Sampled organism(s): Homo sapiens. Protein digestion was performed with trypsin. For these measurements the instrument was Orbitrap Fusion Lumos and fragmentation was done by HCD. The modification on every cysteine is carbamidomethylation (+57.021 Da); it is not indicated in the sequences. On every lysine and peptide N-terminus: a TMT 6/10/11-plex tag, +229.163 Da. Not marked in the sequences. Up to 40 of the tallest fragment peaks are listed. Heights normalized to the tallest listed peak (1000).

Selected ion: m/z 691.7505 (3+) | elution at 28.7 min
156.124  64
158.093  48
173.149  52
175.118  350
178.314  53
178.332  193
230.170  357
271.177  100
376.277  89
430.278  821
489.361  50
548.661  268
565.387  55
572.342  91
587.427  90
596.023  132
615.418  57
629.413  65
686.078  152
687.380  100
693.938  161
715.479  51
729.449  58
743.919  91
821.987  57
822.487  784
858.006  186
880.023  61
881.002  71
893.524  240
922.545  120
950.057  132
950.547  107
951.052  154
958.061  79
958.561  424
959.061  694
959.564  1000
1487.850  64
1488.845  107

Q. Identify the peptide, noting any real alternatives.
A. KQGKQEAADAALR
Confidence: very strong

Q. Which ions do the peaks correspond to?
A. 175.118 y1 | 430.278 y4 | 687.380 y7 | 743.919 y12^2 | 587.427 b1 | 715.479 b2 | 565.387 b4^2 | 629.413 b5^2 | 693.938 b6^2 | 729.449 b7^2 | 822.487 b9^2 | 858.006 b10^2 | 893.524 b11^2 | 950.057 b12^2 | 158.093 y1-NH3 | 271.177 y2-NH3 | 686.078 p-NH3^3 | 230.170 whole tag